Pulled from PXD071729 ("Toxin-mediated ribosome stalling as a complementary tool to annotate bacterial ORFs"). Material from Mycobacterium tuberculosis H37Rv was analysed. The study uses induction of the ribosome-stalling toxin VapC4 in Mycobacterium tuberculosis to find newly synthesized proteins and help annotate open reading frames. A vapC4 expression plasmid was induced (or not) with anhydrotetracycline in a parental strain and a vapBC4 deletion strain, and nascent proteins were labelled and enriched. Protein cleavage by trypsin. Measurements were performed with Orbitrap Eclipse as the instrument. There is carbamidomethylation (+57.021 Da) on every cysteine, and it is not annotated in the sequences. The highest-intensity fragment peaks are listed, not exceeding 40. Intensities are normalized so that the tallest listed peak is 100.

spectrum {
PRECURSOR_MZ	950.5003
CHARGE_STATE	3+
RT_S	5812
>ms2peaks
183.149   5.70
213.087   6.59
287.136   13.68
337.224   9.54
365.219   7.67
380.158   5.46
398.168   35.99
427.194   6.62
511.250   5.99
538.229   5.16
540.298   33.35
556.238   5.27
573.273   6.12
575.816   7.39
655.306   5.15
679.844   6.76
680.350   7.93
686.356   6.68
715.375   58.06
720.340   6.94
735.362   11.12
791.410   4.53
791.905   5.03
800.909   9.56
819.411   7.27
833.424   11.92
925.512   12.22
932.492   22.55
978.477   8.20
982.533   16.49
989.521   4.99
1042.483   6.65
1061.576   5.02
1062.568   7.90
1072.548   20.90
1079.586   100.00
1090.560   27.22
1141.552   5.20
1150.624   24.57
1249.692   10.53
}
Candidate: LPASGM[Oxidation]LFVGTPDGQIVAPGPLPSNQAAK
Assignment confidence: 0.90
Lower-ranked matches: none close
Chemical formula: C127H205N33O39S | Calculated monoisotopic mass: 2848.4793 Da | Precursor mass error: -0.1 ppm | Share of listed intensity explained: 78% | Bond coverage: 12 of 28 | Organism: Mycobacterium tuberculosis | Neutral mass: 2848.479 Da
Fragment annotation:
ion	m/z
a2	183.15
internal PD	213.09
internal PGPL	365.22
internal PDGQ	398.17
internal PSNQ	427.19
internal PDGQI	511.25
y11 2+	540.30
b6	573.27
y12 2+	575.82
b7	686.36
y7	715.38
b8	833.42
y9	925.51
b9	932.49
y10	982.53
b10	989.52
y11-H2O	1061.58
y11-NH3	1062.57
b11-H2O	1072.55
y11	1079.59
b11	1090.56
y12	1150.62
y13	1249.69